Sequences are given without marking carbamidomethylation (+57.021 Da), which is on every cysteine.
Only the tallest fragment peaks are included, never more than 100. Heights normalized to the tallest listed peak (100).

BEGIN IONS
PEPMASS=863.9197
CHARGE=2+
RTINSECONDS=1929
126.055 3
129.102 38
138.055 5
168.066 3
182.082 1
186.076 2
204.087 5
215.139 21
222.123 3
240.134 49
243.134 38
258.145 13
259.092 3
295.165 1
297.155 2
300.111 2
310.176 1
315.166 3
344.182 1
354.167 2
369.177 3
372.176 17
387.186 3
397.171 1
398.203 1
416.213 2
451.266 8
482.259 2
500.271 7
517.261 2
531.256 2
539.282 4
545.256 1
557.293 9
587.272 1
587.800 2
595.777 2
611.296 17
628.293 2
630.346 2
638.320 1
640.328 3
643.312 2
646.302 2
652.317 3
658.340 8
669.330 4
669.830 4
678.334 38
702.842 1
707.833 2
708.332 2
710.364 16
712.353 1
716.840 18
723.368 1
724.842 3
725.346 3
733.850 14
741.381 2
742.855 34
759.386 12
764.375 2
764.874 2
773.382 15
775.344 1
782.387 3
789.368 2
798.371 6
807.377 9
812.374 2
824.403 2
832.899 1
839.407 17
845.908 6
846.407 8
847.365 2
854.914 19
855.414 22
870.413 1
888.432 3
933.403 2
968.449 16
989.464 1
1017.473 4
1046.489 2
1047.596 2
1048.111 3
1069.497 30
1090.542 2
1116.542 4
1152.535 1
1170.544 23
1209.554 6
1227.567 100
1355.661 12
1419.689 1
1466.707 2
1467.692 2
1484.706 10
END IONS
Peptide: LEEKGTTEEVCRIY (confidence 0.99)
Elemental formula: C73H119N19O27S
Calculated monoisotopic mass: 1725.8244 Da
Error: +0.3 ppm
Share of listed intensity explained: 83%
Bonds covered: 13 of 13
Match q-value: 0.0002
Measured neutral mass: 1725.825 Da
Annotation:
182.082  y1
215.139  a2
240.134  int(EK-H2O)
243.134  b2
258.145  int(EK)
259.092  int(EE)
295.165  y2
297.155  int(EKG-H2O)
315.166  int(EKG)
344.182  a3
354.167  b3-H2O
369.177  int(EEK-H2O)
372.176  b3
387.186  int(EEK)
416.213  int(EKGT)
451.266  y3
482.259  b4-H2O
500.271  b4
539.282  b5-H2O
557.293  b5
611.296  y4
630.346  a6
640.328  b6-H2O
658.340  b6
669.330  y11-H2O^2+
669.830  y11-H2O^2+ 13C
678.334  y11^2+
707.833  b12-H2O^2+
708.332  b12-NH3^2+
710.364  y5
716.840  b12^2+
733.850  y12-H2O^2+
741.381  b7-H2O
742.855  y12^2+
759.386  b7
764.375  b13-H2O^2+
764.874  b13-NH3^2+
773.382  b13^2+
798.371  y13-H2O^2+
807.377  y13^2+
839.407  y6
854.914  precursor-H2O^2+
855.414  precursor-NH3^2+
870.413  b8-H2O
888.432  b8
968.449  y7
1017.473  b9
1069.497  y8
1116.542  b10
1152.535  y9-H2O
1170.544  y9
1209.554  y10-H2O
1227.567  y10
1355.661  y11
1484.706  y12

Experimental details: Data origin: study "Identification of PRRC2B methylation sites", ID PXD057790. Derived from Homo sapiens. The sample: strain: HEK 293T; extract: chymotrypsin digest. The digesting enzyme was chymotrypsin. Instrument = Q Exactive; fragmentation = HCD.